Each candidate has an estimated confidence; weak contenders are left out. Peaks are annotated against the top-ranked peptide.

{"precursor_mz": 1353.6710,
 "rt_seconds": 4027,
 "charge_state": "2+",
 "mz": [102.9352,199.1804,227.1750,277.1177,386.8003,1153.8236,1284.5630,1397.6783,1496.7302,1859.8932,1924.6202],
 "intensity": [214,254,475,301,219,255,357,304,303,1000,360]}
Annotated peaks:
1284.5630 y10
1397.6783 y11 +I
1496.7302 y12 +V
1859.8932 y15 +PEH
227.1750 b2 +LL
199.1804 a2
277.1177 FE internal
What it could be:
  LLFETGSVPEHVIEQHREEAEEK (tentative)

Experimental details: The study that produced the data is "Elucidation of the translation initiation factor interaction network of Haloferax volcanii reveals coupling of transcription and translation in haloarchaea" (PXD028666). The sample derives from Haloferax volcanii. Experimental condition: material: cytoplasmic extract, nickel affinity eluate; extract: His6-tag co-affinity isolation, tryptic digest. enzyme=trypsin. The instrument in this experiment was LTQ Orbitrap Velos; ions were fragmented by HCD.